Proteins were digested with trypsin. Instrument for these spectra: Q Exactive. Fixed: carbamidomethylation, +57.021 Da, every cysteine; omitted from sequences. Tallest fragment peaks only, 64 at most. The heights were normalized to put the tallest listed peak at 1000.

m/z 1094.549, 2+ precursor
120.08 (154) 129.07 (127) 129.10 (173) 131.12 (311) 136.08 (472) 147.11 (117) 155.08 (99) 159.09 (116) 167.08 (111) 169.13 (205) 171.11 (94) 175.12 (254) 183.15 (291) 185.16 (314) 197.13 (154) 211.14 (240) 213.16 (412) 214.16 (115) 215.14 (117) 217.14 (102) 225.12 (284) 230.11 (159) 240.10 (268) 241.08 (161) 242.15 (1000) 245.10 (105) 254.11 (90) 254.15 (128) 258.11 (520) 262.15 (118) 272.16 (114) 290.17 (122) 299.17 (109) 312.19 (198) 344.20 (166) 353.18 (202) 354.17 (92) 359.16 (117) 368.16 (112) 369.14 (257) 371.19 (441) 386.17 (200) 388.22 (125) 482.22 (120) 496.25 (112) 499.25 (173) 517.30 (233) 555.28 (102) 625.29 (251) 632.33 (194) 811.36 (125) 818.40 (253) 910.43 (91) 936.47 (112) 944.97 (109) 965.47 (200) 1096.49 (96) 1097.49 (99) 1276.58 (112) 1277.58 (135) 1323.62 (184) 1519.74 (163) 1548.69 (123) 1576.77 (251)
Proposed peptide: LQEQLGPVTQEFWDNLE[+14.0157]K
Confidence: 0.90
Molecular formula: C99H150N24O32 | Monoisotopic mass: 2187.0848 Da | Share of listed intensity explained: 44% | Backbone bonds with an ion: 12 of 17 | Residues whose order the peaks leave open: L1-Q2, P7-V8, T9-E11, N15-L16
Ions assigned: 242.15 = b2; 371.19 = b3; 225.12 = b2-NH3; 818.40 = y6; 1576.77 = y13; 517.30 = y4; 353.18 = b3-H2O; 965.47 = y7; 386.17 = int QEQ; 632.33 = y5; 1323.62 = y10; 129.10 = y1-H2O; 499.25 = b4; 1519.74 = y12; 120.08 = immonium F; 254.15 = int GPV; 290.17 = y2; 482.22 = b4-NH3; 147.11 = y1; 359.16 = int TQE; 159.09 = immonium W; 214.16 = a2; 272.16 = y2-H2O; 368.16 = int QEQ-H2O; 555.28 = int PVTQE; 354.17 = b3-NH3